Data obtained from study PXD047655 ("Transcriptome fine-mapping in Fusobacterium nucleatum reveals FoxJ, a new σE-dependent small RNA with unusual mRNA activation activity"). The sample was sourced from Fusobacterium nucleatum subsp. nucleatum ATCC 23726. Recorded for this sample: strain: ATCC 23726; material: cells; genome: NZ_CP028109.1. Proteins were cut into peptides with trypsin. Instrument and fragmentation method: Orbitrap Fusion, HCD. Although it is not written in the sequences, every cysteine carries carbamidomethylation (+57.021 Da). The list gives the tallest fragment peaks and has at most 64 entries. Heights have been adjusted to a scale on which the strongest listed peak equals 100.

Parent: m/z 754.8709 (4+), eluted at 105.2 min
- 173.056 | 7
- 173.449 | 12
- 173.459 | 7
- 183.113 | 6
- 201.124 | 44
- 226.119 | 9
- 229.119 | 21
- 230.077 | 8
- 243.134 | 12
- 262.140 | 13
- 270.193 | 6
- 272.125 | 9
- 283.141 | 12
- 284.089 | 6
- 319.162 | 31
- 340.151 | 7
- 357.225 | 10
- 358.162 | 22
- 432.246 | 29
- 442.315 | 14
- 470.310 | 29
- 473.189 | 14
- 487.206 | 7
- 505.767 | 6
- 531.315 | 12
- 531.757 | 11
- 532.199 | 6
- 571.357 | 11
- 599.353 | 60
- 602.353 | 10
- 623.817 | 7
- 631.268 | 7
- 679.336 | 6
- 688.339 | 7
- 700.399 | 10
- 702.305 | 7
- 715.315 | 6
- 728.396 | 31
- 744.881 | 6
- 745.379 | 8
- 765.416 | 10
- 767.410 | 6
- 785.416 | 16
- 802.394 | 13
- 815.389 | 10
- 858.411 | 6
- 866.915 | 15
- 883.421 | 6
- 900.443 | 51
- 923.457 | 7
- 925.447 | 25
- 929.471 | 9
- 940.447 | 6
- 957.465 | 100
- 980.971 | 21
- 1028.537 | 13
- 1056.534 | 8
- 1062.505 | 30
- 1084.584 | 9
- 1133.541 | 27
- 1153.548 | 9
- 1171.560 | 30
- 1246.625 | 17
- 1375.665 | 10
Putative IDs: {"RLSLEEGDGVDLEDLELAHCYAVLGDK": "50%", "RLSLEEGDGVDLEDIELAHCYAVLGDK": "50%"}
Precursor neutral mass: 3015.454 Da
Fragment ions (first sequence):
- y2, 262.140
- y3, 319.162
- y4, 432.246
- y5, 531.315
- y6, 602.353
- y7, 765.416
- y8, 925.447
- y9, 1062.505
- y9++, 531.757
- y10, 1133.541
- y11, 1246.625
- y11++, 623.817
- y12, 1375.665
- y12++, 688.339
- y13++, 744.881
- y14++, 802.394
- y15++, 866.915
- y16++, 923.457
- y17++, 980.971
- b2, 270.193
- b3, 357.225
- b4, 470.310
- b5, 599.353
- b6, 728.396
- b7, 785.416
- b8, 900.443
- b9, 957.465
- b10, 1056.534
- b11, 1171.560
- y12-H2O++, 679.336
- b7-H2O, 767.410
- b8-NH3, 883.421
- b9-NH3, 940.447
- b11-H2O, 1153.548
- a4, 442.315
- a5, 571.357
- a6, 700.399
- a9, 929.471
- a10, 1028.537
- internal GD, 173.056
- internal LS-H2O, 183.113
- internal LS, 201.124
- internal DL, 229.119
- internal GDG, 230.077
- internal LE, 243.134
- internal DGV, 272.125
- internal DLE-H2O, 340.151
- internal DLE, 358.162
- internal DLED, 473.189
- internal EDLE, 487.206
- internal AHCY, 532.199
- y13++ M+1, 745.379